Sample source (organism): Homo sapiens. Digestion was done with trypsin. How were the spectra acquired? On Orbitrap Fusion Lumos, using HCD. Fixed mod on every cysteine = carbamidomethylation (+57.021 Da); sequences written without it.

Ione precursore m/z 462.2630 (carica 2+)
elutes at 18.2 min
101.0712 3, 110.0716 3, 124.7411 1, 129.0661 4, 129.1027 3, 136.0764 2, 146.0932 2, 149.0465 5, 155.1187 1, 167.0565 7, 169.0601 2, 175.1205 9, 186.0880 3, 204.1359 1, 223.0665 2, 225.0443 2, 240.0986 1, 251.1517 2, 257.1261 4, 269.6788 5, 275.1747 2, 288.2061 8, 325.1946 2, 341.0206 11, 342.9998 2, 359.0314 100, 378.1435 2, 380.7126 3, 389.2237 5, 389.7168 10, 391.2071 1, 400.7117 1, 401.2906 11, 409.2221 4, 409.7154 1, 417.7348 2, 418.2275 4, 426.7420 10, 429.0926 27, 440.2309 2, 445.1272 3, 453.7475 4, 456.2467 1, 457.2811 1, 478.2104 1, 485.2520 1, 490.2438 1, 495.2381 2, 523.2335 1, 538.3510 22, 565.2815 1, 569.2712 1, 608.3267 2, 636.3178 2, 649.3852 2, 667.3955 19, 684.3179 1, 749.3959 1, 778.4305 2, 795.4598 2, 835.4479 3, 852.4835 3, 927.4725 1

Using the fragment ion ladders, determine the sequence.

The precursor, m/z 462.2630 with charge state 2+, has neutral mass 922.511 Da.

Stepping through the y ions from the C-terminus, beginning from water plus a proton (19.018):
y1 175.1205: +156.1027 = R
y2 288.2061: +113.0856 = L/I
y3 401.2906: +113.0845 = L/I
y4 538.3510: +137.0604 = H
y5 667.3955: +129.0445 = E
y6 795.4598: +128.0643 = Q
y7 852.4835: +57.0237 = G
Delta (MH+ - last y): 71.04 = A

b series, read from the N-terminus, beginning at a proton (1.007):
b? 129.0661: +128.0588 = a gap that could be Q, or A + G
b? 257.1261: +128.0600 = Q
b? 523.2335: +266.1074 = a gap that could be E + H
b? 636.3178: +113.0843 = L/I
b? 749.3959: +113.0781 = L/I
The whole peptide (MH+ - H2O) lies 156.11 above the last b ion, matching R

The peptide assignment is AGQEHLLR, for which the calculated mass is 922.498 Da. Telling L from I takes more than these masses.

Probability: 99%
Fragment matches: y4 = 538.3510, y5 = 667.3955, y3 = 401.2906, y6-NH3++ = 389.7168, y7++ = 426.7420, y1 = 175.1205, y2 = 288.2061, y4++ = 269.6788, y6-H2O++ = 389.2237, b3 = 257.1261, y7-NH3++ = 418.2275, b2 = 129.0661, p-NH3++ = 453.7475, a2 = 101.0712, int. GQ = 186.0880, y7-NH3 = 835.4479, y7 = 852.4835, H immonium = 110.0716, y5-H2O++ = 325.1946, y6-NH3 = 778.4305, y6 = 795.4598, y7-H2O++ = 417.7348, y5-H2O = 649.3852, a5 = 495.2381, int. HL = 251.1517, b6 = 636.3178, b5 = 523.2335, b7 = 749.3959, b3-NH3 = 240.0986